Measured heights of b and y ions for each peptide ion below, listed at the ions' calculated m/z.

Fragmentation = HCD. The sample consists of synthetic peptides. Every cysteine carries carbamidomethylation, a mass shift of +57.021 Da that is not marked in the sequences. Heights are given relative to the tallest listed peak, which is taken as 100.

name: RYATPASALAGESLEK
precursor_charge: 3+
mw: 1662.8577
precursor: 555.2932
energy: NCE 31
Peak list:
147.1128: 13 <y1>
276.1554: 11 <y2>
295.1583: 5 <b5^2>
330.6768: 4 <b6^2>
367.1900: 2 <y7^2>
374.1928: 11 <b7^2>
389.2395: 7 <y3>
391.2088: 2 <b3>
409.7114: 10 <b8^2>
423.7320: 4 <y8^2>
466.2534: 6 <b9^2>
476.2715: 16 <y4>
492.2565: 34 <b4>
501.7720: 2 <b10^2>
530.2827: 1 <b11^2>
605.3141: 8 <y5>
638.3200: 1 <b13^2>
660.3464: 24 <b6>
662.3356: 96 <y6>
733.3727: 99 <y7>
747.3784: 26 <b7>
818.4155: 100 <b8>
846.4567: 24 <y8>
917.4938: 5 <y9>
931.4996: 8 <b9>
1004.5259: 6 <y10>
$$$$

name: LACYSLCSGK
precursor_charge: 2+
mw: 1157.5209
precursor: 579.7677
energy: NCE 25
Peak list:
147.1128: 1 <y1>
185.1284: 28 <b2>
204.1343: 3 <y2>
291.1663: 7 <y3>
326.1602: 1 <y6^2>
345.1591: 29 <b3>
451.1969: 12 <y4>
487.7072: 100 <y8^2>
508.2224: 2 <b4>
523.2257: 12 <y9^2>
564.2810: 12 <y5>
595.2545: 1 <b5>
651.3130: 48 <y6>
708.3385: 1 <b6>
814.3763: 60 <y7>
868.3692: 1 <b7>
955.4012: 1 <b8>
974.4070: 67 <y8>
1012.4227: 1 <b9>
1045.4441: 23 <y9>
$$$$

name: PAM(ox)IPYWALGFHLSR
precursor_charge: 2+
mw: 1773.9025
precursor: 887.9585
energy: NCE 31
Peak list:
169.0972: 7 <b2>
175.1190: 5 <y1>
262.1510: 2 <y2>
316.1326: 100 <b3>
375.2350: 2 <y3>
429.2166: 52 <b4>
512.2939: 4 <y4>
673.8538: 9 <y11^2>
716.3839: 9 <y6>
829.4679: 9 <y7>
900.5050: 12 <y8>
1086.5844: 10 <y9>
1249.6477: 6 <y10>
1346.7004: 90 <y11>
1459.7844: 7 <y12>
$$$$

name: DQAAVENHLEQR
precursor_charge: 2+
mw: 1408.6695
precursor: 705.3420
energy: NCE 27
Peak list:
175.1190: 14 <y1>
244.0928: 76 <b2>
303.1775: 28 <y2>
315.1299: 82 <b3>
386.1670: 61 <b4>
398.7067: 2 <y6^2>
432.2201: 31 <y3>
463.2279: 6 <y7^2>
485.2354: 17 <b5>
512.7621: 24 <y8^2>
545.3042: 29 <y4>
548.2807: 41 <y9^2>
583.7993: 59 <y10^2>
614.2780: 8 <b6>
647.8286: 26 <y11^2>
682.3631: 31 <y5>
796.4060: 52 <y6>
865.3799: 13 <b8>
925.4486: 100 <y7>
978.4639: 13 <b9>
1024.5171: 72 <y8>
1095.5542: 55 <y9>
1107.5065: 17 <b10>
1166.5913: 38 <y10>
1235.5651: 3 <b11>
$$$$

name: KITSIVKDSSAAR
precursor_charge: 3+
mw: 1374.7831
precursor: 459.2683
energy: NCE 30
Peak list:
175.1190: 14 <y1>
202.6162: 1 <y4^2>
242.1863: 8 <b2>
246.1323: 1 <y5^2>
246.1561: 3 <y2>
317.1932: 8 <y3>
343.2340: 3 <b3>
367.6932: 31 <y7^2>
404.2252: 19 <y4>
417.2274: 16 <y8^2>
430.2660: 4 <b4>
443.2738: 7 <b8^2>
473.7694: 11 <y9^2>
486.7899: 1 <b9^2>
491.2572: 54 <y5>
517.2855: 23 <y10^2>
543.3501: 15 <b5>
567.8093: 98 <y11^2>
606.2842: 100 <y6>
624.3513: 47 <y12^2>
642.4185: 9 <b6>
734.3792: 48 <y7>
770.5134: 1 <b7>
833.4476: 21 <y8>
946.5316: 3 <y9>
1033.5636: 3 <y10>
1134.6113: 1 <y11>
$$$$

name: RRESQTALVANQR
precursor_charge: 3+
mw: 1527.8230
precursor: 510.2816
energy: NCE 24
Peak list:
157.1084: 7 <b2^2>
175.1190: 32 <y1>
221.6297: 68 <b3^2>
265.1457: 11 <b4^2>
294.1666: 11 <y5^2>
303.1775: 9 <y2>
329.1750: 30 <b5^2>
379.6988: 19 <b6^2>
415.2174: 36 <b7^2>
417.2205: 11 <y3>
471.7594: 70 <b8^2>
488.2576: 69 <y4>
521.2936: 100 <b9^2>
556.8122: 46 <b10^2>
587.3260: 76 <y5>
613.8336: 46 <b11^2>
677.8629: 47 <b12^2>
686.8682: 27 <y12^2>
700.4100: 50 <y6>
771.4471: 23 <y7>
872.4948: 15 <y8>
1087.5854: 27 <y10>
$$$$

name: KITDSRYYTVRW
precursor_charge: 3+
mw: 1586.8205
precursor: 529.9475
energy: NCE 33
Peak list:
205.0972: 7 <y1>
242.1863: 8 <b2>
281.1608: 1 <y4^2>
343.2340: 1 <b3>
351.2007: 1 <b6^2>
361.1983: 2 <y2>
362.6925: 1 <y5^2>
432.7323: 1 <b7^2>
458.2609: 9 <b4>
460.2667: 2 <y3>
514.2640: 1 <b8^2>
522.2747: 1 <y7^2>
545.2930: 1 <b5>
561.3143: 4 <y4>
564.7878: 1 <b9^2>
565.7907: 100 <y8^2>
614.3220: 1 <b10^2>
623.3042: 7 <y9^2>
673.8280: 71 <y10^2>
724.3777: 2 <y5>
730.3701: 61 <y11^2>
887.4410: 2 <y6>
$$$$

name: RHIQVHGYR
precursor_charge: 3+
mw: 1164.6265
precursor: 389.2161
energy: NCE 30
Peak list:
175.1190: 52 <y1>
266.6350: 59 <y4^2>
268.1586: 54 <b4^2>
294.1673: 35 <b2>
316.1692: 4 <y5^2>
338.1823: 4 <y2>
395.2037: 100 <y3>
407.2514: 43 <b3>
505.2700: 4 <y8^2>
532.2626: 84 <y4>
535.3099: 44 <b4>
631.3311: 29 <y5>
634.3784: 29 <b5>
759.3896: 15 <y6>
$$$$

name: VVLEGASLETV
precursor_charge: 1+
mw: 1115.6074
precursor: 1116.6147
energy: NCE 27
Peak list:
199.1441: 29 <b2>
219.1339: 16 <y2>
312.2282: 24 <b3>
348.1765: 13 <y3>
441.2708: 45 <b4>
498.2922: 23 <b5>
548.2926: 10 <y5>
569.3293: 95 <b6>
656.3614: 100 <b7>
676.3512: 22 <y7>
769.4454: 70 <b8>
805.3938: 24 <y8>
898.4880: 93 <b9>
918.4778: 38 <y9>
999.5357: 32 <b10>
$$$$

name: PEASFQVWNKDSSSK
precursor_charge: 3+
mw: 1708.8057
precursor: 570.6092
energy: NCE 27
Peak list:
147.1128: 5 <y1>
227.1026: 32 <b2>
234.1448: 4 <y2>
298.1397: 9 <b3>
383.1905: 3 <y7^2>
385.1718: 4 <b4>
408.2089: 13 <y4>
476.2302: 11 <y8^2>
523.2358: 7 <y5>
525.7643: 5 <y9^2>
532.2402: 4 <b5>
589.7936: 4 <y10^2>
651.3308: 8 <y6>
651.8093: 9 <b11^2>
660.2988: 16 <b6>
663.3279: 11 <y11^2>
706.8439: 18 <y12^2>
742.3624: 100 <y13^2>
759.3672: 15 <b7>
765.3737: 22 <y7>
806.8837: 54 <y14^2>
945.4465: 1 <b8>
951.4531: 26 <y8>
1050.5215: 8 <y9>
1178.5801: 1 <y10>
$$$$

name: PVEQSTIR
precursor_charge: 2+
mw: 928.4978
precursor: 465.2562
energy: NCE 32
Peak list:
175.1190: 12 <y1>
197.1284: 26 <b2>
288.2030: 3 <y2>
326.1711: 7 <b3>
367.1956: 1 <y6^2>
389.2507: 3 <y3>
454.2296: 2 <b4>
476.2827: 16 <y4>
541.2617: 1 <b5>
604.3413: 23 <y5>
733.3839: 100 <y6>
832.4523: 44 <y7>
$$$$

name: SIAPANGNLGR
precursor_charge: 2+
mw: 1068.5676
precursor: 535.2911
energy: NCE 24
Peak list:
175.1190: 1 <y1>
201.1234: 25 <b2>
232.1404: 1 <y2>
272.1605: 16 <b3>
345.2245: 1 <y3>
351.1881: 1 <y7^2>
369.2133: 1 <b4>
399.7145: 100 <y8^2>
435.2330: 69 <y9^2>
440.2504: 1 <b5>
459.2674: 1 <y4>
491.7751: 1 <y10^2>
516.2889: 3 <y5>
554.2933: 1 <b6>
630.3318: 5 <y6>
701.3689: 4 <y7>
798.4217: 43 <y8>
838.4418: 1 <b9>
869.4588: 17 <y9>
$$$$

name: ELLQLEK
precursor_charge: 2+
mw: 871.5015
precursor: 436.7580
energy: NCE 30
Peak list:
147.1128: 57 <y1>
243.1339: 24 <b2>
276.1554: 33 <y2>
315.6947: 18 <y5^2>
389.2395: 97 <y3>
517.2980: 79 <y4>
630.3821: 100 <y5>
743.4662: 9 <y6>
$$$$

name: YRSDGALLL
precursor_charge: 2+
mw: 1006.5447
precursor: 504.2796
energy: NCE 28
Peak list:
132.1019: 14 <y1>
245.1860: 17 <y2>
320.1717: 1 <b2>
325.6483: 1 <b6^2>
358.2700: 1 <y3>
382.1903: 3 <b7^2>
407.2037: 1 <b3>
438.7323: 1 <b8^2>
522.2307: 3 <b4>
579.2521: 1 <b5>
650.2892: 24 <b6>
763.3734: 100 <b7>
876.4574: 26 <b8>
$$$$